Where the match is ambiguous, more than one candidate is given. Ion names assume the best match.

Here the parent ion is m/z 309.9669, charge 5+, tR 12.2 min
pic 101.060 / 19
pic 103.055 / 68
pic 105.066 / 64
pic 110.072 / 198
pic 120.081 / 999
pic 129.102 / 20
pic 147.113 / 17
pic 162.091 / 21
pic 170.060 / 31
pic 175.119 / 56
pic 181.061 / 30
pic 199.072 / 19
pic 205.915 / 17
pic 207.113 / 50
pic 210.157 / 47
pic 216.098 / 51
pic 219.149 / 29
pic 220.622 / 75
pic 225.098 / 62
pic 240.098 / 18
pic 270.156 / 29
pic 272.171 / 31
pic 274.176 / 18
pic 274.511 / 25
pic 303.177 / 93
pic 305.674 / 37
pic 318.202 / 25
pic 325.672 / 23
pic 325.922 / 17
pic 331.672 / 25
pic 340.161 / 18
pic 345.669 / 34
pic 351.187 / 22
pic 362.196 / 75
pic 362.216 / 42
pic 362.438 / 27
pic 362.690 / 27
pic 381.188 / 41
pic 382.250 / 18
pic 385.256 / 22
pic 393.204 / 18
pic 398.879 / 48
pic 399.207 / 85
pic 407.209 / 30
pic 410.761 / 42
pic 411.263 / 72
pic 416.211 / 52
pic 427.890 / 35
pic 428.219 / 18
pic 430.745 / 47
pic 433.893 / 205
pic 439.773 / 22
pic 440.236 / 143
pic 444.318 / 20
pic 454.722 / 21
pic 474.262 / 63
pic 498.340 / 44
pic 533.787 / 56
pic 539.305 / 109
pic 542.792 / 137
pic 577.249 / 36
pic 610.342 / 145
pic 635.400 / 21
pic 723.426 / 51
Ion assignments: 110.072 is immonium H | 120.081 is immonium F | 175.119 is y1 | 216.098 is internal SQ | 219.149 is a2 | 220.622 is y3^2 | 225.098 is internal HS | 270.156 is y4^2 | 303.177 is y2 | 305.674 is y5^2 | 362.196 is y9^3 | 362.216 is y6^2 | 430.745 is y7^2 | 433.893 is y11^3 | 440.236 is y3 | 474.262 is y8^2 | 533.787 is y9-H2O^2 | 539.305 is y4 | 542.792 is y9^2 | 610.342 is y5 | 723.426 is y6
Leading candidate: VFSQHSHLAVHQR
Confidence: very high, 99%
PTMs: none
Theoretical neutral mass: 1544.7960 Da
Matched intensity: 67%
Bond coverage: 10 of 12
Precursor neutral mass: 1544.798 Da

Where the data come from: In terms of species, the sample is from Homo sapiens. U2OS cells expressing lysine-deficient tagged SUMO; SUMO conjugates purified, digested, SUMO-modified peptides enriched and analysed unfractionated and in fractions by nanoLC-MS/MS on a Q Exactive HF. The sample: strain: U2OS; material: cells; method: Q Exactive HF. Protein cleavage by trypsin. Ions fragmented via HCD.